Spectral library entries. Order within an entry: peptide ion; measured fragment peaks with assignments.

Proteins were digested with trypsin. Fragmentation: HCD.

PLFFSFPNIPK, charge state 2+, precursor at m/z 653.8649
110.072 9
120.081 48 F immonium
129.103 11 y1-H2O+
130.087 3 y1-NH3+
136.076 4
147.113 12 y1+
183.150 100 a2+
211.145 61 b2+
212.104 25 int(PN)
226.156 7 y2-H2O+
226.467 4
233.166 6 int(LF-CO)
244.167 44 y2+
261.159 4 int(LF)
263.104 4
267.150 7 int(FF-CO)
295.145 6 int(FF)
297.194 7
325.188 23 int(PNI)
357.252 4 y3+
358.214 14 b3+
364.167 6 int(FFS-H2O)
382.176 4 int(FFS)
427.235 4
444.267 4
472.269 4
477.286 3
541.276 4
559.288 6
568.348 26 y5+
574.308 4 b5-H2O+
592.319 3 b5+
688.349 4
706.358 5
715.413 9 y6+
802.450 12 y7+
853.426 4
949.518 14 y8+
1096.586 17 y9+
1209.671 4 y10+
How sure: 99%

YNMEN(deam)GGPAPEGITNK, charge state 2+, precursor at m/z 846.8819
110.072 7
129.103 48 y1-H2O+
130.087 10 y1-NH3+
136.076 88 Y immonium
147.113 20 y1+
157.098 14
175.120 9
226.120 11 int(GPA)
233.094 25
240.099 11
244.167 7
246.092 8 int(NM)
250.120 12 a2+
261.090 26 b2-NH3+
261.157 14 y2+
278.115 100 b2+
283.141 10 int(GGPA)
284.124 8 int(PEG)
316.130 11
362.205 33 y3+
369.217 9
376.117 7 int(MEN(deam))
397.209 10 int(PEGI)
409.155 11 b3+
532.311 27 y5+
740.400 7 y7-H2O+
741.387 12 y7-NH3+
758.407 95 y7+
766.378 9
829.457 8
881.403 17
926.497 41 y9+
983.520 19 y10+
994.488 10
1040.540 34 y11+
1155.568 32 y12+
1219.606 11
1276.620 12
1284.610 18 y13+
1415.658 9 y14+
How sure: 99%